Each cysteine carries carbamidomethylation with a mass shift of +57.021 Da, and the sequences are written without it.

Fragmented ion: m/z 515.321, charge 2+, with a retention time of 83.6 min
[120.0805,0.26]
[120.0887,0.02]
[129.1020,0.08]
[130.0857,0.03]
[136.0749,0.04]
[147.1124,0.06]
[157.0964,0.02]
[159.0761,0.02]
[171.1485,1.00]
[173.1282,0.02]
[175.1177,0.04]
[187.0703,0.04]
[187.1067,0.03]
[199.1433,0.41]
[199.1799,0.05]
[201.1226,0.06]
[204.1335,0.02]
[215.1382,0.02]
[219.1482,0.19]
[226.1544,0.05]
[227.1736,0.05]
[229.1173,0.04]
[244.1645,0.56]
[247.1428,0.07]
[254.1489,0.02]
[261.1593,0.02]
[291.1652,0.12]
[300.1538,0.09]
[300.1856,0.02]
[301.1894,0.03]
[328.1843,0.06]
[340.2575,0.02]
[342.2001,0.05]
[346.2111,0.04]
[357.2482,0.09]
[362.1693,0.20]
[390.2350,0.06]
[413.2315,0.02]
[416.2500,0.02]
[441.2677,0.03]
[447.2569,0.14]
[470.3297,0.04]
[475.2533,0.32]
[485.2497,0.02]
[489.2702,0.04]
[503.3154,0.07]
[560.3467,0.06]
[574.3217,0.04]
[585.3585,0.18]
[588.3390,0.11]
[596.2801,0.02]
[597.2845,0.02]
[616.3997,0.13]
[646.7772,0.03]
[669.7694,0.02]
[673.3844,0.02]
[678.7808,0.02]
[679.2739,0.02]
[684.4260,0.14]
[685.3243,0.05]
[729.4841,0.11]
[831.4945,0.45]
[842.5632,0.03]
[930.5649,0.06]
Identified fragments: {"immonium F": 120.0805, "y1-H2O": 129.1020, "y1-NH3": 130.0857, "y1": 147.1124, "a2": 171.1485, "b2": 199.1433, "int. II-CO": 199.1799, "int. DI-CO": 201.1226, "int. VF-CO": 219.1482, "y2-H2O": 226.1544, "int. II": 227.1736, "int. DI": 229.1173, "y2": 244.1645, "int. VF": 247.1428, "int. VDI": 328.1843, "int. DII": 342.2001, "b3": 346.2111, "y3": 357.2482, "int. FVD": 362.1693, "y7 2+": 416.2500, "int. VDII": 441.2677, "y4": 470.3297, "int. FVDI": 475.2533, "y5": 585.3585, "b6": 673.3844, "y6": 684.4260, "y7": 831.4945, "y8": 930.5649}
Top hit: VVFVDIIPK (99%)
Modifications: none | Formula: C51H84N10O12 | Monoisotopic mass: 1028.6270 Da | Bond coverage: 8 of 8 | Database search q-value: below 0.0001 | Observed mass: 1028.627 Da

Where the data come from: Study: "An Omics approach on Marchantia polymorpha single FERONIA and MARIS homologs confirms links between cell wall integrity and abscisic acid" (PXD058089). The sample was taken from Marchantia polymorpha. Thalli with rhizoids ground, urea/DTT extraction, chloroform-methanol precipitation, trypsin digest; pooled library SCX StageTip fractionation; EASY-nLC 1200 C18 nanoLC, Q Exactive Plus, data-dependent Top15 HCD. Sample conditions: run type: fraction series; material: thallus with rhizoids; pooled conditions: Tak-1, Tak-2, Mpfer-1, Mpmri-1; extract: strong cation exchange fractionation; fraction: SCX fraction 8. Protease: trypsin. Instrument: Q Exactive Plus, HCD.